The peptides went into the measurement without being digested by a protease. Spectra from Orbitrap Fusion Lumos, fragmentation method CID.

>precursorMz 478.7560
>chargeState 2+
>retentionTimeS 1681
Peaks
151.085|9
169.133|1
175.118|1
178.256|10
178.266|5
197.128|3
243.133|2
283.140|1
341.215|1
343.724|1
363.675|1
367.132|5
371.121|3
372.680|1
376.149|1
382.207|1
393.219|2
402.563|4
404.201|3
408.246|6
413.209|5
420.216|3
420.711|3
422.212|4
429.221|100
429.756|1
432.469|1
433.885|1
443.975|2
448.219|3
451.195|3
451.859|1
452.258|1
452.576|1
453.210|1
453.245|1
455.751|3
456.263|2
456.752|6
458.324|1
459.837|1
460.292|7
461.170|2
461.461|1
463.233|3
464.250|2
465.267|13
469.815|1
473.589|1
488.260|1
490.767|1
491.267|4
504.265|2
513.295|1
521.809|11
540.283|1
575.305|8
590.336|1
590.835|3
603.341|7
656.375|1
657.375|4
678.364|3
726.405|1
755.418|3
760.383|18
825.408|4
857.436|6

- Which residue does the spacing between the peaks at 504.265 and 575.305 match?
  A difference of 71.040 is observed; it matches alanine (A), residue mass 71.037.

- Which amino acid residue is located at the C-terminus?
  L/I, leucine or isoleucine.

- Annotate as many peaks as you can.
  169.13 -> a2, 197.13 -> b2, 243.13 -> y2-H2O, 283.14 -> internal-PGQ, 382.21 -> b4, 404.20 -> b8-H2O++, 413.21 -> b8++, 420.22 -> y8-H2O++, 420.71 -> y8-NH3++, 429.22 -> y8++, 453.25 -> b5, 504.27 -> y4, 575.31 -> y5, 760.38 -> y7, 825.41 -> b8, 857.44 -> y8

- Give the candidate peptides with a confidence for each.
  VPGQAKDEL (prob. 99%)